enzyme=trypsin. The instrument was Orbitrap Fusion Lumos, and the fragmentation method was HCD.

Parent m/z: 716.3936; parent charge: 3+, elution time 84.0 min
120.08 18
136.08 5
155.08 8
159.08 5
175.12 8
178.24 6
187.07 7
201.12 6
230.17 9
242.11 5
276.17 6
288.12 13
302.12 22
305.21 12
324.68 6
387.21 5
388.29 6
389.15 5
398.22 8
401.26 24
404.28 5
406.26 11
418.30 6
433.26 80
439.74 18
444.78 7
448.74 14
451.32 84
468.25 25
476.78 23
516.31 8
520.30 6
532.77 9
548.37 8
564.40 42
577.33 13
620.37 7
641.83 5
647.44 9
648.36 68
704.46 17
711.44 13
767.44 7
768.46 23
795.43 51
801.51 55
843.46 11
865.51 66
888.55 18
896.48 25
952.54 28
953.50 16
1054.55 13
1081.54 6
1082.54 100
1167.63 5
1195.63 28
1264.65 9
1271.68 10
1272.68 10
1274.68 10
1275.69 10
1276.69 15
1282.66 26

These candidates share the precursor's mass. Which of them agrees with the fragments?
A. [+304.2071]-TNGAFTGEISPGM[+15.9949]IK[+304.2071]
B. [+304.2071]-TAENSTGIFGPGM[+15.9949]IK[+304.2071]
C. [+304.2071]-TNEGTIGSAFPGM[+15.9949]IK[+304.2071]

Option A, [+304.2071]-TNGAFTGEISPGM[+15.9949]IK[+304.2071].

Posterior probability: 99%
Matched peaks: 120.08 imm(F), 155.08 internal PG, 159.08 internal TG, 187.07 internal GE, 201.12 internal IS, 242.11 internal SPG, 288.12 internal TGE, 302.12 internal PGM[+15.9949], 305.21 tag ion, 389.15 internal SPGM[+15.9949], 401.26 y5-CH4SO²⁺, 406.26 b1, 433.26 y5²⁺, 444.78 y6-CH4SO²⁺, 451.32 y1, 476.78 y6²⁺, 520.30 b2, 564.40 y2, 577.33 b3, 620.37 a4, 647.44 y3-CH4SO, 648.36 b4, 704.46 y4-CH4SO, 711.44 y3, 767.44 a5, 768.46 y4, 795.43 b5, 801.51 y5-CH4SO, 865.51 y5, 888.55 y6-CH4SO, 896.48 b6, 952.54 y6, 953.50 b7, 1054.55 a8, 1082.54 b8, 1167.63 a9, 1195.63 b9, 1264.65 b10-H2O, 1282.66 b10